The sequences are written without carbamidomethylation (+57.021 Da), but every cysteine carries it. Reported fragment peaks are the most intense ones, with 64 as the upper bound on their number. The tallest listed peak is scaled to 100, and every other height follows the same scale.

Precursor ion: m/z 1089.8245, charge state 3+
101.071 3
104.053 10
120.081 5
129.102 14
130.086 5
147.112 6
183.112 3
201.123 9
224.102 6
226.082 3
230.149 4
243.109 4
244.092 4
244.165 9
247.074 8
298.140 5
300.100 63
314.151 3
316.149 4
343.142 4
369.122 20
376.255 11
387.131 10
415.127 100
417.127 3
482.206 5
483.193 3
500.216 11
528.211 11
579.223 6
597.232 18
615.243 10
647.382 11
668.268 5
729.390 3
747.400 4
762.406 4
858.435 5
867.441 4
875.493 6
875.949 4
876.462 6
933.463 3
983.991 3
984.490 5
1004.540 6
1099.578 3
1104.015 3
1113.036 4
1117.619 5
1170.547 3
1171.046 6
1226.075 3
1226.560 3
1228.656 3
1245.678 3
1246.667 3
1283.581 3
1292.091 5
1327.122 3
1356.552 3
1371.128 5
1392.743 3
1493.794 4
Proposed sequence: [Gln->pyro-Glu]-QGMDLSANQDEETDQETFQLEIDRDTKK 0.99
Mods: cyclisation to pyroglutamate on the N-terminus
Formula: C134H211N37O56S
Monoisotopic mass: 3266.4521 Da
Precursor mass error: -0.1 ppm
Protein: Fascin (FSCN1, Q16658)
Protein positions: 277-304
Order taken from the database: Q1-M3, A7-Q9, Q15-E16, R24-D25, T26-K27
Peak annotations: 101.07 [Imm-Q], 104.05 [Imm-M], 120.08 [Imm-F], 129.10 [y1-H2O+], 130.09 [y1-NH3+], 147.11 [y1+], 183.11 [int. LS-H2O], 201.12 [int. LS], 230.15 [int. TK], 243.11 [int. NQ], 244.09 [int. QD], 247.07 [int. MD], 298.14 [int. DLS-H2O], 300.10 [b3+], 316.15 [int. DLS], 376.26 [y3+], 387.13 [a4+], 415.13 [b4+], 500.22 [a5+], 528.21 [b5+], 597.23 [b6-H2O+], 615.24 [b6+], 647.38 [y5+], 668.27 [b7-H2O+], 747.40 [y12++], 762.41 [y6+], 867.44 [y14-NH3++], 875.49 [y7+], 875.95 [y14++], 933.46 [y15++], 983.99 [y16++], 984.49 [y16++ M+1], 1004.54 [y8+], 1104.02 [y18-H2O++], 1113.04 [y18++], 1117.62 [y9+], 1170.55 [y19++], 1171.05 [y19++ M+1], 1228.66 [y10-NH3+], 1245.68 [y10+], 1327.12 [y22++], 1392.74 [y11+], 1493.79 [y12+]

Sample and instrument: Sample organism: Homo sapiens. Sample conditions: strain: SW480; material: colon carcinoma cells; treatment: KP1537; extract: cytoplasmic fraction; method: shotgun LC-MS/MS, Q Exactive. The enzyme used for digestion was trypsin. The experiment used HCD for fragmentation.